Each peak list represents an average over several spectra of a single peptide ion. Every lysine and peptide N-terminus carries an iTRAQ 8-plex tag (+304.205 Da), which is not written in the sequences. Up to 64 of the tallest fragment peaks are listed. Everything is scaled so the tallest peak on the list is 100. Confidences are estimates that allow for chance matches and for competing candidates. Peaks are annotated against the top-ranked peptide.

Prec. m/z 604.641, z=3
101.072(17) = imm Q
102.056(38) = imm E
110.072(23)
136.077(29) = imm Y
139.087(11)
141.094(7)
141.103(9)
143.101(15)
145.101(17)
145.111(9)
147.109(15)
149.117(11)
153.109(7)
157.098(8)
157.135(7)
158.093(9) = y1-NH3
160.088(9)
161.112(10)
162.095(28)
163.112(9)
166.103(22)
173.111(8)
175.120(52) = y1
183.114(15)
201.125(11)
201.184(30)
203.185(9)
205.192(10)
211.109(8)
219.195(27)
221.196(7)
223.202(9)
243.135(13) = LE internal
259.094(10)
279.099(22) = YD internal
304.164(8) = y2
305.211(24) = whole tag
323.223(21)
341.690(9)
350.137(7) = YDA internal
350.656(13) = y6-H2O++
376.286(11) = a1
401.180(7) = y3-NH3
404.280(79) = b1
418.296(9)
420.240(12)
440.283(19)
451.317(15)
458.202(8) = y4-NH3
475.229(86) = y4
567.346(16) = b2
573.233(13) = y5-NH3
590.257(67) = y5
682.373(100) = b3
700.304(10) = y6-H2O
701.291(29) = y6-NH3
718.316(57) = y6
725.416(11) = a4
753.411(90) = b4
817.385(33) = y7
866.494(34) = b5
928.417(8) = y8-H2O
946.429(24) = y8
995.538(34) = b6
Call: VYDALEVQN[+0.9840]GNER (confident, 99%)
Elemental formula: C70[13C]7H122N21[15N]O28; Share of listed intensity explained: 68%; Protein match: ATP synthase subunit beta (atpD, P0ABB4); Position in protein: 26-38; Residues whose order the peaks leave open: G10-N11

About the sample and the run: Sample species: Escherichia coli. Note that fragmentation was by HCD.